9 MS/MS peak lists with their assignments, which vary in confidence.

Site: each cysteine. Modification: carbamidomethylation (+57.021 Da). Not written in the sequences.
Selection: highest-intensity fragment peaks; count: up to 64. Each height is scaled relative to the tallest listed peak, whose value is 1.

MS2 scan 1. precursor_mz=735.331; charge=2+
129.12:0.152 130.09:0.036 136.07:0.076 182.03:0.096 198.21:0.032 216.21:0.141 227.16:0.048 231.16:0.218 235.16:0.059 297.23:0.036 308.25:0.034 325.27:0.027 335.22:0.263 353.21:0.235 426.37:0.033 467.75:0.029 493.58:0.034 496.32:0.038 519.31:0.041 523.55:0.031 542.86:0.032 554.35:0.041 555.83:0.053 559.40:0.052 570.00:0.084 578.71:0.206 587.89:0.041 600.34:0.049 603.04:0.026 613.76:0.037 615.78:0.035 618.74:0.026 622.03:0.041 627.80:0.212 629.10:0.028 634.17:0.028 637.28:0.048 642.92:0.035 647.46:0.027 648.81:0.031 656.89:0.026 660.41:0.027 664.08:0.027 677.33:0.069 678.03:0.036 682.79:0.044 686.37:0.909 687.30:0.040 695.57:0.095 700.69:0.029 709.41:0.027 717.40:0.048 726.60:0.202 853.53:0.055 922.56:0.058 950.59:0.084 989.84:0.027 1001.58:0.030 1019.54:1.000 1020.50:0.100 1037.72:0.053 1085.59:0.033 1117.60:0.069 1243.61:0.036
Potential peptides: {"SKHPS[+79.9663]GSNVSFSR": "good", "SKHPSGS[+79.9663]NVSFSR": "speculative"}
Too few site-determining ions to place the modification firmly.
Modified residues: phosphorylation on S5
Matched intensity: 64%
Cleavages seen: 6 of 12
Protein's organism: Homo sapiens
Stretches of unproven order: S1-K2, G6-S7, N8-V9, S10-R13
Fragment annotation under the best match:
129.12:0.152 [none] 130.09:0.036 [none] 136.07:0.076 [none] 182.03:0.096 [none] 198.21:0.032 [b2-H2O] 216.21:0.141 [b2] 227.16:0.048 [none] 231.16:0.218 [none] 235.16:0.059 [none] 297.23:0.036 [none] 308.25:0.034 [none] 325.27:0.027 [a3] 335.22:0.263 [b3-H2O] 353.21:0.235 [b3] 426.37:0.033 [none] 467.75:0.029 [none] 493.58:0.034 [none] 496.32:0.038 [y4] 519.31:0.041 [b5-H3PO4] 523.55:0.031 [none] 542.86:0.032 [none] 554.35:0.041 [none] 555.83:0.053 [b11-H3PO4²⁺] 559.40:0.052 [y10²⁺] 570.00:0.084 [none] 578.71:0.206 [y11-H3PO4²⁺] 587.89:0.041 [none] 600.34:0.049 [b5-NH3] 603.04:0.026 [none] 613.76:0.037 [none] 615.78:0.035 [none] 618.74:0.026 [none] 622.03:0.041 [none] 627.80:0.212 [y11²⁺] 629.10:0.028 [none] 634.17:0.028 [none] 637.28:0.048 [none] 642.92:0.035 [y12-H3PO4²⁺] 647.46:0.027 [none] 648.81:0.031 [none] 656.89:0.026 [none] 660.41:0.027 [none] 664.08:0.027 [none] 677.33:0.069 [none] 678.03:0.036 [none] 682.79:0.044 [none] 686.37:0.909 [prec-H3PO4²⁺] 687.30:0.040 [none] 695.57:0.095 [none] 700.69:0.029 [none] 709.41:0.027 [y6] 717.40:0.048 [none] 726.60:0.202 [prec-H2O²⁺] 853.53:0.055 [y8] 922.56:0.058 [y9-H3PO4] 950.59:0.084 [none] 989.84:0.027 [none] 1001.58:0.030 [none] 1019.54:1.000 [y10-H3PO4] 1020.50:0.100 [y9] 1037.72:0.053 [none] 1085.59:0.033 [none] 1117.60:0.069 [y10] 1243.61:0.036 [none]

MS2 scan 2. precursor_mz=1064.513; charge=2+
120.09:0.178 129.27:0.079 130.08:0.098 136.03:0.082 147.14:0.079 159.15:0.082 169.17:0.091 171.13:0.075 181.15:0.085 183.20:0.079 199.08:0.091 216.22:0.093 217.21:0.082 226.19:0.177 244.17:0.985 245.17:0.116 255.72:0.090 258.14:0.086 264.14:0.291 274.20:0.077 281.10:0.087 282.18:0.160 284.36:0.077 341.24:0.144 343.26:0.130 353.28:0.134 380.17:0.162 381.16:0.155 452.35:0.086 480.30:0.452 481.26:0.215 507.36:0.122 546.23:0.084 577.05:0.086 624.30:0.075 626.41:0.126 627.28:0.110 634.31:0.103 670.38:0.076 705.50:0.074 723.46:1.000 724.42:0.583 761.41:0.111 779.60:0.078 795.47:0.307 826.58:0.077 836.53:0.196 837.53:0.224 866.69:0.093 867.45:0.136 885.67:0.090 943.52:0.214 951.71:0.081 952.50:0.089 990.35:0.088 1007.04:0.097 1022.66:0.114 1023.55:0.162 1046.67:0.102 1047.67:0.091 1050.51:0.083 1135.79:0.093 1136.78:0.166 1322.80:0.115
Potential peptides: {"NEPTT[+79.9663]PSWLADIPPWVPK": "tentative", "NEPTTPS[+79.9663]WLADIPPWVPK": "speculative", "NEPT[+79.9663]TPSWLADIPPWVPK": "speculative"}
Too few site-determining ions to place the modification firmly.
Protein's organism: Homo sapiens
Fragment annotation under the best match:
120.09:0.178 [none] 129.27:0.079 [y1-H2O] 130.08:0.098 [y1-NH3] 136.03:0.082 [none] 147.14:0.079 [y1] 159.15:0.082 [imm W] 169.17:0.091 [none] 171.13:0.075 [none] 181.15:0.085 [none] 183.20:0.079 [none] 199.08:0.091 [none] 216.22:0.093 [a2] 217.21:0.082 [none] 226.19:0.177 [y2-H2O or b2-H2O] 244.17:0.985 [y2 or b2] 245.17:0.116 [none] 255.72:0.090 [none] 258.14:0.086 [none] 264.14:0.291 [none] 274.20:0.077 [none] 281.10:0.087 [none] 282.18:0.160 [none] 284.36:0.077 [none] 341.24:0.144 [b3] 343.26:0.130 [y3] 353.28:0.134 [none] 380.17:0.162 [none] 381.16:0.155 [none] 452.35:0.086 [none] 480.30:0.452 [none] 481.26:0.215 [none] 507.36:0.122 [none] 546.23:0.084 [none] 577.05:0.086 [none] 624.30:0.075 [none] 626.41:0.126 [y5] 627.28:0.110 [none] 634.31:0.103 [none] 670.38:0.076 [none] 705.50:0.074 [y6-H2O] 723.46:1.000 [y6] 724.42:0.583 [y6 iso1] 761.41:0.111 [none] 779.60:0.078 [none] 795.47:0.307 [none] 826.58:0.077 [none] 836.53:0.196 [y7] 837.53:0.224 [none] 866.69:0.093 [none] 867.45:0.136 [none] 885.67:0.090 [none] 943.52:0.214 [none] 951.71:0.081 [y8] 952.50:0.089 [none] 990.35:0.088 [none] 1007.04:0.097 [none] 1022.66:0.114 [y9] 1023.55:0.162 [none] 1046.67:0.102 [none] 1047.67:0.091 [none] 1050.51:0.083 [none] 1135.79:0.093 [y10] 1136.78:0.166 [none] 1322.80:0.115 [none]

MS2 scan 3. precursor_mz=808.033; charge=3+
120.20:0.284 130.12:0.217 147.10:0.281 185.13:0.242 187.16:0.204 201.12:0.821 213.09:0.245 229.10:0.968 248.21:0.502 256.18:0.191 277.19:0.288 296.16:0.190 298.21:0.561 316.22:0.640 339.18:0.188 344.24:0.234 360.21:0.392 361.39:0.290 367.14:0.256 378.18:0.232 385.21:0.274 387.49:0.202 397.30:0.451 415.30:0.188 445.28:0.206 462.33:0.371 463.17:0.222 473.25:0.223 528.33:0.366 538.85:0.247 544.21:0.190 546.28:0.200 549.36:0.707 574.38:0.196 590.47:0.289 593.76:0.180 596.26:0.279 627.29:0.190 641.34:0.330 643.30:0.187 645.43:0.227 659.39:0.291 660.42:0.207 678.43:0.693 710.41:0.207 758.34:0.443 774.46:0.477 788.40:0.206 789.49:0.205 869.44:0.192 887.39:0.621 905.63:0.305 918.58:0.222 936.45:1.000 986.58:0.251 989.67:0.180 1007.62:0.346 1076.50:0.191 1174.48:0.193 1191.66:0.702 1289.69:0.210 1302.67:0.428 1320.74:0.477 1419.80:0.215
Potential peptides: {"VESVFETLVEDS[+79.9663]AEEESTLTK": "firm"}
Modified residues: phosphorylation on S12
Matched intensity: 54%
Cleavages seen: 13 of 20
Protein's organism: Homo sapiens
Stretches of unproven order: V1-E2, F5-L8, V9-E10, T18-L19
Fragment annotation:
120.20:0.284 [imm F] 130.12:0.217 [y1-NH3] 147.10:0.281 [y1] 185.13:0.242 [none] 187.16:0.204 [none] 201.12:0.821 [a2] 213.09:0.245 [none] 229.10:0.968 [b2] 248.21:0.502 [y2] 256.18:0.191 [none] 277.19:0.288 [none] 296.16:0.190 [none] 298.21:0.561 [b3-H2O] 316.22:0.640 [b3] 339.18:0.188 [none] 344.24:0.234 [y3-NH3] 360.21:0.392 [none] 361.39:0.290 [none] 367.14:0.256 [none] 378.18:0.232 [none] 385.21:0.274 [none] 387.49:0.202 [none] 397.30:0.451 [b4-H2O] 415.30:0.188 [b4] 445.28:0.206 [y4-NH3] 462.33:0.371 [y4] 463.17:0.222 [none] 473.25:0.223 [none] 528.33:0.366 [none] 538.85:0.247 [y10-H3PO4²⁺] 544.21:0.190 [none] 546.28:0.200 [none] 549.36:0.707 [y5] 574.38:0.196 [none] 590.47:0.289 [none] 593.76:0.180 [none] 596.26:0.279 [y11-H3PO4²⁺] 627.29:0.190 [none] 641.34:0.330 [none] 643.30:0.187 [none] 645.43:0.227 [y11²⁺] 659.39:0.291 [b12-H3PO4²⁺] 660.42:0.207 [none] 678.43:0.693 [y6] 710.41:0.207 [none] 758.34:0.443 [none] 774.46:0.477 [b7-H2O] 788.40:0.206 [none] 789.49:0.205 [none] 869.44:0.192 [none] 887.39:0.621 [none] 905.63:0.305 [b8] 918.58:0.222 [y8-H2O] 936.45:1.000 [y8] 986.58:0.251 [b9-H2O] 989.67:0.180 [none] 1007.62:0.346 [y9] 1076.50:0.191 [y10-H3PO4] 1174.48:0.193 [y10] 1191.66:0.702 [none] 1289.69:0.210 [y11] 1302.67:0.428 [none] 1320.74:0.477 [none] 1419.80:0.215 [none]

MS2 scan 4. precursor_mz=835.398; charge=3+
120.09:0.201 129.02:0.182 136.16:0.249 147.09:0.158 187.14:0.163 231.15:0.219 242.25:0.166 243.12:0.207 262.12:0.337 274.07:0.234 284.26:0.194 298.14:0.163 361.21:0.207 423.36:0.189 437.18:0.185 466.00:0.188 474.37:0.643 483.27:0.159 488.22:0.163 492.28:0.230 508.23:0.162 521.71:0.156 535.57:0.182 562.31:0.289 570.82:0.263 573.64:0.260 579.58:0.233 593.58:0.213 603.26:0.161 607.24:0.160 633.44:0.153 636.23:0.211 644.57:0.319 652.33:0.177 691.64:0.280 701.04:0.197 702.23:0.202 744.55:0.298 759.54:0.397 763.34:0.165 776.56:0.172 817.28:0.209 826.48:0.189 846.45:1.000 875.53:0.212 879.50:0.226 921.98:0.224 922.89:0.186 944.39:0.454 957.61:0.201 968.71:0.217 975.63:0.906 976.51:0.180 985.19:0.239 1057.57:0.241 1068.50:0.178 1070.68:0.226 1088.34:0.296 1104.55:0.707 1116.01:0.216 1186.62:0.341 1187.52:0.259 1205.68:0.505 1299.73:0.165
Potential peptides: {"GSS[+79.9663]PDVHALLEITEESDAVLVDK": "fair", "GS[+79.9663]SPDVHALLEITEESDAVLVDK": "speculative"}
Too few site-determining ions to place the modification firmly.
Protein's organism: Homo sapiens
Fragment annotation under the best match:
120.09:0.201 [none] 129.02:0.182 [none] 136.16:0.249 [none] 147.09:0.158 [y1] 187.14:0.163 [none] 231.15:0.219 [none] 242.25:0.166 [none] 243.12:0.207 [none] 262.12:0.337 [y2] 274.07:0.234 [none] 284.26:0.194 [a3] 298.14:0.163 [none] 361.21:0.207 [y3] 423.36:0.189 [none] 437.18:0.185 [none] 466.00:0.188 [none] 474.37:0.643 [y4] 483.27:0.159 [none] 488.22:0.163 [none] 492.28:0.230 [none] 508.23:0.162 [none] 521.71:0.156 [none] 535.57:0.182 [none] 562.31:0.289 [none] 570.82:0.263 [none] 573.64:0.260 [y5] 579.58:0.233 [none] 593.58:0.213 [none] 603.26:0.161 [y11²⁺] 607.24:0.160 [none] 633.44:0.153 [none] 636.23:0.211 [none] 644.57:0.319 [y6] 652.33:0.177 [none] 691.64:0.280 [none] 701.04:0.197 [b13²⁺] 702.23:0.202 [none] 744.55:0.298 [none] 759.54:0.397 [y7] 763.34:0.165 [none] 776.56:0.172 [none] 817.28:0.209 [none] 826.48:0.189 [none] 846.45:1.000 [y8] 875.53:0.212 [none] 879.50:0.226 [none] 921.98:0.224 [b17-H2O²⁺] 922.89:0.186 [none] 944.39:0.454 [b9] 957.61:0.201 [y9-H2O or b18-H2O²⁺] 968.71:0.217 [none] 975.63:0.906 [y9] 976.51:0.180 [y9 iso1] 985.19:0.239 [none] 1057.57:0.241 [b10] 1068.50:0.178 [none] 1070.68:0.226 [none] 1088.34:0.296 [none] 1104.55:0.707 [y10] 1116.01:0.216 [none] 1186.62:0.341 [b11] 1187.52:0.259 [b11 iso1] 1205.68:0.505 [y11] 1299.73:0.165 [b12]

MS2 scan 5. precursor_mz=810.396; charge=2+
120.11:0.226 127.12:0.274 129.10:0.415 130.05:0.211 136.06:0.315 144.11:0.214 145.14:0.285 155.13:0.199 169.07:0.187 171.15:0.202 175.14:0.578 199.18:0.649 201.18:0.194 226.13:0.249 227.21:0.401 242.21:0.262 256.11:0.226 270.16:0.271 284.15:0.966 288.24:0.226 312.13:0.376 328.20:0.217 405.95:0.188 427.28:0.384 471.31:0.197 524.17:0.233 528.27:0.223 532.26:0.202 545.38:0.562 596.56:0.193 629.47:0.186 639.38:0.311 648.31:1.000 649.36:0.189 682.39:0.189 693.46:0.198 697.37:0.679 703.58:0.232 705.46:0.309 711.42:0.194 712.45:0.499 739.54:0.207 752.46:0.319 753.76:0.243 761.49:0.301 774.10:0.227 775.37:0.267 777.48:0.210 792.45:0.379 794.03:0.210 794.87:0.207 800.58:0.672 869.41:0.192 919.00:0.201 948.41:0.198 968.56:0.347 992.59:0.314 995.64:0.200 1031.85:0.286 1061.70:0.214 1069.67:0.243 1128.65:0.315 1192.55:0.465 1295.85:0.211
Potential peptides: {"LLPETVS[+79.9663]PSAPSWR": "good"}
Modified residues: phosphorylation on S7
Matched intensity: 27%
Cleavages seen: 5 of 13
Protein's organism: Homo sapiens
Stretches of unproven order: P3-S7, S9-A10, P11-W13
Fragment annotation:
120.11:0.226 [none] 127.12:0.274 [none] 129.10:0.415 [none] 130.05:0.211 [none] 136.06:0.315 [none] 144.11:0.214 [none] 145.14:0.285 [none] 155.13:0.199 [none] 169.07:0.187 [none] 171.15:0.202 [none] 175.14:0.578 [y1] 199.18:0.649 [a2] 201.18:0.194 [none] 226.13:0.249 [none] 227.21:0.401 [b2] 242.21:0.262 [none] 256.11:0.226 [none] 270.16:0.271 [none] 284.15:0.966 [none] 288.24:0.226 [none] 312.13:0.376 [none] 328.20:0.217 [none] 405.95:0.188 [none] 427.28:0.384 [none] 471.31:0.197 [none] 524.17:0.233 [none] 528.27:0.223 [y4-NH3] 532.26:0.202 [none] 545.38:0.562 [y4] 596.56:0.193 [none] 629.47:0.186 [none] 639.38:0.311 [none] 648.31:1.000 [none] 649.36:0.189 [none] 682.39:0.189 [none] 693.46:0.198 [none] 697.37:0.679 [y12²⁺] 703.58:0.232 [y6] 705.46:0.309 [none] 711.42:0.194 [none] 712.45:0.499 [none] 739.54:0.207 [none] 752.46:0.319 [none] 753.76:0.243 [none] 761.49:0.301 [prec-H3PO4²⁺] 774.10:0.227 [none] 775.37:0.267 [none] 777.48:0.210 [none] 792.45:0.379 [none] 794.03:0.210 [none] 794.87:0.207 [none] 800.58:0.672 [y7] 869.41:0.192 [y8-H3PO4] 919.00:0.201 [none] 948.41:0.198 [none] 968.56:0.347 [y9-H3PO4] 992.59:0.314 [none] 995.64:0.200 [none] 1031.85:0.286 [none] 1061.70:0.214 [none] 1069.67:0.243 [y10-H3PO4] 1128.65:0.315 [none] 1192.55:0.465 [none] 1295.85:0.211 [y12-H3PO4]

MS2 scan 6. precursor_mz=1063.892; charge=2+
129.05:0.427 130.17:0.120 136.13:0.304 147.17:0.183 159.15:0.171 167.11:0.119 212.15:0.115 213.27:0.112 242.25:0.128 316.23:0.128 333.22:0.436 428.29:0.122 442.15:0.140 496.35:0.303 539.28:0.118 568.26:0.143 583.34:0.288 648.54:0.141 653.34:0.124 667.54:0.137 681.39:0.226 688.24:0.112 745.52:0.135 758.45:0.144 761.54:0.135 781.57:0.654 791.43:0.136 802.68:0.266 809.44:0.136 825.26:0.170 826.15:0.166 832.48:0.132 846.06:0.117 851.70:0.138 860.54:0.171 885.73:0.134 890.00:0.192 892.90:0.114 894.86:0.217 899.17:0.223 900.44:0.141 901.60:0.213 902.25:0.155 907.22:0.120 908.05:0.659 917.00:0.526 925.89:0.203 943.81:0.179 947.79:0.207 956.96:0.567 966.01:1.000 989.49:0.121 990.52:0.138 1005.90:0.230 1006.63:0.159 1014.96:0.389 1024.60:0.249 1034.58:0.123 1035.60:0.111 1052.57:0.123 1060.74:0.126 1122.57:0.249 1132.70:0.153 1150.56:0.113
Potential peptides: {"AAS[+79.9663]DDGS[+79.9663]LKSSS[+79.9663]PTSYWK": "fair", "AAS[+79.9663]DDGS[+79.9663]LKSS[+79.9663]SPTSYWK": "speculative", "AAS[+79.9663]DDGS[+79.9663]LKS[+79.9663]SSPTSYWK": "speculative"}
Too few site-determining ions to place the modification firmly.
Protein's organism: Homo sapiens
Fragment annotation under the best match:
129.05:0.427 [none] 130.17:0.120 [none] 136.13:0.304 [imm Y] 147.17:0.183 [y1] 159.15:0.171 [imm W] 167.11:0.119 [none] 212.15:0.115 [b3-H3PO4] 213.27:0.112 [none] 242.25:0.128 [none] 316.23:0.128 [y2-NH3] 333.22:0.436 [y2] 428.29:0.122 [none] 442.15:0.140 [b5-H3PO4] 496.35:0.303 [y3] 539.28:0.118 [none] 568.26:0.143 [none] 583.34:0.288 [y4] 648.54:0.141 [none] 653.34:0.124 [none] 667.54:0.137 [none] 681.39:0.226 [none] 688.24:0.112 [none] 745.52:0.135 [y13-H3PO4²⁺] 758.45:0.144 [none] 761.54:0.135 [none] 781.57:0.654 [y6] 791.43:0.136 [none] 802.68:0.266 [none] 809.44:0.136 [none] 825.26:0.170 [none] 826.15:0.166 [none] 832.48:0.132 [none] 846.06:0.117 [none] 851.70:0.138 [none] 860.54:0.171 [y15-H3PO4²⁺] 885.73:0.134 [none] 890.00:0.192 [none] 892.90:0.114 [none] 894.86:0.217 [none] 899.17:0.223 [none] 900.44:0.141 [none] 901.60:0.213 [none] 902.25:0.155 [none] 907.22:0.120 [none] 908.05:0.659 [none] 917.00:0.526 [none] 925.89:0.203 [none] 943.81:0.179 [none] 947.79:0.207 [none] 956.96:0.567 [none] 966.01:1.000 [none] 989.49:0.121 [none] 990.52:0.138 [none] 1005.90:0.230 [none] 1006.63:0.159 [none] 1014.96:0.389 [prec-H3PO4²⁺] 1024.60:0.249 [y9-H3PO4] 1034.58:0.123 [none] 1035.60:0.111 [none] 1052.57:0.123 [none] 1060.74:0.126 [none] 1122.57:0.249 [y9] 1132.70:0.153 [none] 1150.56:0.113 [none]

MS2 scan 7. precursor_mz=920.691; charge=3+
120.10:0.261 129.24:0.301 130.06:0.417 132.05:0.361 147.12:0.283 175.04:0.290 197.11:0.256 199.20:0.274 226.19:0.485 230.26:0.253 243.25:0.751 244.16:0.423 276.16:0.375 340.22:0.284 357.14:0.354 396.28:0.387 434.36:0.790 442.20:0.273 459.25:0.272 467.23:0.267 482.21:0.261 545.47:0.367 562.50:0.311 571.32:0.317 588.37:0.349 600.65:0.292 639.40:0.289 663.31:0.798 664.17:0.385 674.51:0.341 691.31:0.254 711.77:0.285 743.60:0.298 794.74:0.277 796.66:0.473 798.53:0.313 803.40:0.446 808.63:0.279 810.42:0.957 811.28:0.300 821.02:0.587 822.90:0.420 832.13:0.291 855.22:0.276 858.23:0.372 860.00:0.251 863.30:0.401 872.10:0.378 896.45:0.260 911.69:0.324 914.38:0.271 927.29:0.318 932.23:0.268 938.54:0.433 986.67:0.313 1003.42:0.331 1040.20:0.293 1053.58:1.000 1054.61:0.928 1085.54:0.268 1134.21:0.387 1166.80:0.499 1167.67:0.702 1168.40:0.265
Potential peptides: {"NQSEEQSEAS[+79.9663]S[+79.9663]EQLDQFTQSAEK": "good", "NQSEEQS[+79.9663]EAS[+79.9663]SEQLDQFTQSAEK": "speculative", "NQSEEQS[+79.9663]EASS[+79.9663]EQLDQFTQSAEK": "speculative"}
Too few site-determining ions to place the modification firmly.
Modified residues: phosphorylation on S10 and phosphorylation on S11
Matched intensity: 41%
Cleavages seen: 15 of 22
Protein's organism: Homo sapiens
Stretches of unproven order: N1-Q2, S3-E4, Q6-S7, S10-Q13, S20-A21
Fragment annotation under the best match:
120.10:0.261 [imm F] 129.24:0.301 [y1-H2O] 130.06:0.417 [none] 132.05:0.361 [none] 147.12:0.283 [y1] 175.04:0.290 [none] 197.11:0.256 [none] 199.20:0.274 [none] 226.19:0.485 [none] 230.26:0.253 [b4²⁺] 243.25:0.751 [b2] 244.16:0.423 [none] 276.16:0.375 [y2] 340.22:0.284 [none] 357.14:0.354 [none] 396.28:0.387 [none] 434.36:0.790 [y4] 442.20:0.273 [b4-NH3] 459.25:0.272 [b4] 467.23:0.267 [none] 482.21:0.261 [none] 545.47:0.367 [none] 562.50:0.311 [y5] 571.32:0.317 [none] 588.37:0.349 [b5] 600.65:0.292 [none] 639.40:0.289 [none] 663.31:0.798 [y6] 664.17:0.385 [y6 iso1] 674.51:0.341 [none] 691.31:0.254 [none] 711.77:0.285 [none] 743.60:0.298 [none] 794.74:0.277 [none] 796.66:0.473 [none] 798.53:0.313 [none] 803.40:0.446 [b7] 808.63:0.279 [none] 810.42:0.957 [y7] 811.28:0.300 [y7 iso1] 821.02:0.587 [none] 822.90:0.420 [none] 832.13:0.291 [none] 855.22:0.276 [none] 858.23:0.372 [none] 860.00:0.251 [none] 863.30:0.401 [none] 872.10:0.378 [none] 896.45:0.260 [none] 911.69:0.324 [b15²⁺] 914.38:0.271 [b8-H2O] 927.29:0.318 [none] 932.23:0.268 [b8] 938.54:0.433 [y8] 986.67:0.313 [none] 1003.42:0.331 [b9] 1040.20:0.293 [none] 1053.58:1.000 [y9] 1054.61:0.928 [none] 1085.54:0.268 [none] 1134.21:0.387 [none] 1166.80:0.499 [y10] 1167.67:0.702 [none] 1168.40:0.265 [none]

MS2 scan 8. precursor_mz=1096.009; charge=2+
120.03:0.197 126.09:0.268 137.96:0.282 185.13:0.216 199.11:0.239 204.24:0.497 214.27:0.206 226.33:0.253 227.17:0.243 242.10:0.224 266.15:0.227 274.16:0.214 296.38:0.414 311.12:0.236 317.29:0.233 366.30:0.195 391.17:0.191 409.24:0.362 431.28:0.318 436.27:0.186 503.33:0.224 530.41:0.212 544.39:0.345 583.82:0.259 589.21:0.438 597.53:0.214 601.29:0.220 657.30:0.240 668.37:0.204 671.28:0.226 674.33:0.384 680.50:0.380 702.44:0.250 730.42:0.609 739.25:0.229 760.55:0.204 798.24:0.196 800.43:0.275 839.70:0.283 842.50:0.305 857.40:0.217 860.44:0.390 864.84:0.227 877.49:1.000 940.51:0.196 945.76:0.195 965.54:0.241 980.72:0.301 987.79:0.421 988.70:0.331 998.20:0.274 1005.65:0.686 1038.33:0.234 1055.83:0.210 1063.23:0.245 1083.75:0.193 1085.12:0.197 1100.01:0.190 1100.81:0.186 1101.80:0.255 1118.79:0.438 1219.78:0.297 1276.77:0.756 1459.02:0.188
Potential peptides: {"QLS[+79.9663]PES[+79.9663]LGTLQFGELNLGK": "firm"}
Modified residues: phosphorylation on S3 and phosphorylation on S6
Matched intensity: 37%
Cleavages seen: 12 of 18
Protein's organism: Homo sapiens
Stretches of unproven order: Q1-L2, P4-L7, G13-E14, G18-K19
Fragment annotation:
120.03:0.197 [imm F] 126.09:0.268 [none] 137.96:0.282 [none] 185.13:0.216 [none] 199.11:0.239 [none] 204.24:0.497 [y2] 214.27:0.206 [a2] 226.33:0.253 [none] 227.17:0.243 [none] 242.10:0.224 [b2] 266.15:0.227 [none] 274.16:0.214 [none] 296.38:0.414 [none] 311.12:0.236 [b3-H3PO4] 317.29:0.233 [y3] 366.30:0.195 [none] 391.17:0.191 [b3-H2O] 409.24:0.362 [b3] 431.28:0.318 [y4] 436.27:0.186 [none] 503.33:0.224 [y9²⁺] 530.41:0.212 [none] 544.39:0.345 [y5] 583.82:0.259 [none] 589.21:0.438 [none] 597.53:0.214 [none] 601.29:0.220 [none] 657.30:0.240 [none] 668.37:0.204 [none] 671.28:0.226 [none] 674.33:0.384 [none] 680.50:0.380 [none] 702.44:0.250 [none] 730.42:0.609 [y7] 739.25:0.229 [none] 760.55:0.204 [none] 798.24:0.196 [none] 800.43:0.275 [none] 839.70:0.283 [none] 842.50:0.305 [none] 857.40:0.217 [none] 860.44:0.390 [none] 864.84:0.227 [none] 877.49:1.000 [y8] 940.51:0.196 [none] 945.76:0.195 [none] 965.54:0.241 [none] 980.72:0.301 [none] 987.79:0.421 [none] 988.70:0.331 [none] 998.20:0.274 [none] 1005.65:0.686 [y9] 1038.33:0.234 [none] 1055.83:0.210 [none] 1063.23:0.245 [none] 1083.75:0.193 [none] 1085.12:0.197 [none] 1100.01:0.190 [none] 1100.81:0.186 [none] 1101.80:0.255 [none] 1118.79:0.438 [y10] 1219.78:0.297 [y11] 1276.77:0.756 [y12] 1459.02:0.188 [y14-H3PO4]

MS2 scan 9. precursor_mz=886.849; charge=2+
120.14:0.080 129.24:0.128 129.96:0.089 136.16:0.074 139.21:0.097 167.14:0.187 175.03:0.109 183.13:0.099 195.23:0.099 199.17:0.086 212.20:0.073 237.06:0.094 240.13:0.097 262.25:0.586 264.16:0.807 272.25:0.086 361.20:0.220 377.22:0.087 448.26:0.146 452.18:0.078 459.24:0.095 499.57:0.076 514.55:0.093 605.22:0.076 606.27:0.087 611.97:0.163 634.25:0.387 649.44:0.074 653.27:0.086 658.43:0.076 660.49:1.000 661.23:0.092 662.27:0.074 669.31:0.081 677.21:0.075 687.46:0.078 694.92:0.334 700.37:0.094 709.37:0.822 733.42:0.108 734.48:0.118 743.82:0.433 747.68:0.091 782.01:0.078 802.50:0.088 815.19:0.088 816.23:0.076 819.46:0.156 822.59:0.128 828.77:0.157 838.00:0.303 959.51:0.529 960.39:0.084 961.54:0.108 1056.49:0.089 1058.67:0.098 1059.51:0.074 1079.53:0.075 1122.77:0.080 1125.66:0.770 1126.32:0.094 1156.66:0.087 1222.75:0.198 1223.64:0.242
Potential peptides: {"STS[+79.9663]PPPS[+79.9663]PEVWADSR": "fair", "S[+79.9663]TSPPPS[+79.9663]PEVWADSR": "speculative", "ST[+79.9663]SPPPS[+79.9663]PEVWADSR": "speculative"}
Too few site-determining ions to place the modification firmly.
Protein's organism: Homo sapiens
Fragment annotation under the best match:
120.14:0.080 [none] 129.24:0.128 [none] 129.96:0.089 [none] 136.16:0.074 [none] 139.21:0.097 [none] 167.14:0.187 [none] 175.03:0.109 [y1] 183.13:0.099 [none] 195.23:0.099 [none] 199.17:0.086 [none] 212.20:0.073 [none] 237.06:0.094 [none] 240.13:0.097 [none] 262.25:0.586 [y2] 264.16:0.807 [none] 272.25:0.086 [none] 361.20:0.220 [none] 377.22:0.087 [y3] 448.26:0.146 [y4] 452.18:0.078 [b5-H3PO4] 459.24:0.095 [none] 499.57:0.076 [none] 514.55:0.093 [none] 605.22:0.076 [none] 606.27:0.087 [none] 611.97:0.163 [none] 634.25:0.387 [y5] 649.44:0.074 [none] 653.27:0.086 [none] 658.43:0.076 [none] 660.49:1.000 [y12-H3PO4²⁺] 661.23:0.092 [none] 662.27:0.074 [none] 669.31:0.081 [none] 677.21:0.075 [none] 687.46:0.078 [none] 694.92:0.334 [none] 700.37:0.094 [none] 709.37:0.822 [y12²⁺] 733.42:0.108 [y6] 734.48:0.118 [none] 743.82:0.433 [y13-H3PO4²⁺] 747.68:0.091 [none] 782.01:0.078 [none] 802.50:0.088 [none] 815.19:0.088 [none] 816.23:0.076 [none] 819.46:0.156 [none] 822.59:0.128 [none] 828.77:0.157 [none] 838.00:0.303 [prec-H3PO4²⁺] 959.51:0.529 [y8] 960.39:0.084 [y8 iso1] 961.54:0.108 [none] 1056.49:0.089 [none] 1058.67:0.098 [none] 1059.51:0.074 [none] 1079.53:0.075 [none] 1122.77:0.080 [none] 1125.66:0.770 [y10-H3PO4] 1126.32:0.094 [y9] 1156.66:0.087 [none] 1222.75:0.198 [y11-H3PO4] 1223.64:0.242 [y10]

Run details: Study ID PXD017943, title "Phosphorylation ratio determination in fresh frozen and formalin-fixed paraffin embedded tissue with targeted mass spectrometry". The sample was taken from Homo sapiens. The experiment used Orbitrap Fusion Lumos as its mass spectrometer. Fragment masses are of low resolution, good to about 0.5 m/z.